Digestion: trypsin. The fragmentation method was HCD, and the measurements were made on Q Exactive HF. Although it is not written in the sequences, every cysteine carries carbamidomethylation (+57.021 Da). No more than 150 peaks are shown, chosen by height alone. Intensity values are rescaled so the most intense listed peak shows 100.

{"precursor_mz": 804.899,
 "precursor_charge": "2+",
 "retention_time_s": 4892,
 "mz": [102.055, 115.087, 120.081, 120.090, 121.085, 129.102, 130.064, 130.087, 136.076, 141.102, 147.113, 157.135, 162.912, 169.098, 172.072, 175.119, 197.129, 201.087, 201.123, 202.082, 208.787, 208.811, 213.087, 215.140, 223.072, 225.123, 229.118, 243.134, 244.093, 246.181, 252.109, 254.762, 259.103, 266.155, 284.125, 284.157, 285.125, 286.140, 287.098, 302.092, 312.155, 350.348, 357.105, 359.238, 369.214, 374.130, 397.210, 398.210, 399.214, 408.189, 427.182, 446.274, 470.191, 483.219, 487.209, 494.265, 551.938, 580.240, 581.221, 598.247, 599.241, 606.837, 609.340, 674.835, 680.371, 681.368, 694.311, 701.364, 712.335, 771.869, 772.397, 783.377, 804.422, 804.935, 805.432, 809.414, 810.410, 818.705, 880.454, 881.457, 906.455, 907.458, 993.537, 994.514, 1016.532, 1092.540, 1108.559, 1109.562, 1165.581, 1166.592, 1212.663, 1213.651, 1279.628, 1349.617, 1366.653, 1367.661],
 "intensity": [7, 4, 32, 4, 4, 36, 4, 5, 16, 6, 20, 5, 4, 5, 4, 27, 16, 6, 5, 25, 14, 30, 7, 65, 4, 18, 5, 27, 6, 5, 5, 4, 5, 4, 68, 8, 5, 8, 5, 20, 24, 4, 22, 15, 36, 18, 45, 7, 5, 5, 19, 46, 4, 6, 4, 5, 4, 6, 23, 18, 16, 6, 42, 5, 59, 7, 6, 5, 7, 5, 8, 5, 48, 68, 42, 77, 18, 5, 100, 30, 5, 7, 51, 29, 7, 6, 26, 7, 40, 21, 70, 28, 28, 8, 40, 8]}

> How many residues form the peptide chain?
It contains 15 residues.

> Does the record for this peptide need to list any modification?
None.

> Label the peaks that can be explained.
102.055,a1
136.076,immonium Y
172.072,NG internal
175.119,y1
201.087,AE internal
201.123,LS internal
202.082,SN internal
215.140,a2
225.123,b2-H2O
229.118,DL internal
243.134,b2
259.103,SNG internal
286.140,GDL internal
287.098,NGD internal
312.155,b3-H2O
359.238,y3
374.130,SNGD internal
427.182,b4-NH3
446.274,y4
483.219,b5-H2O
598.247,b6-H2O
609.340,y5
674.835,y13-H2O++
680.371,y6
681.368,y6 iso1
809.414,y7
880.454,y8
881.457,y8 iso1
993.537,y9
1108.559,y10
1109.562,y10 iso1
1165.581,y11
1166.592,y11 iso1
1279.628,y12
1349.617,y13-NH3
1366.653,y13
1367.661,y13 iso1

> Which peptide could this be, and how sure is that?
ELSNGDLAEAYSALR (almost certain)

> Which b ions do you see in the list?
b2.

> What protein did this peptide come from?
MATH domain and coiled-coil domain-containing protein At2g01790 (At2g01790, Q9ZUA7), residues 206 to 220; it is shared, with other genes numbering 1.

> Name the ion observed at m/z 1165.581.
The peak at m/z 1165.581 is assigned to y11, which represents the last 11 residues (GDLAEAYSALR), charge 1+.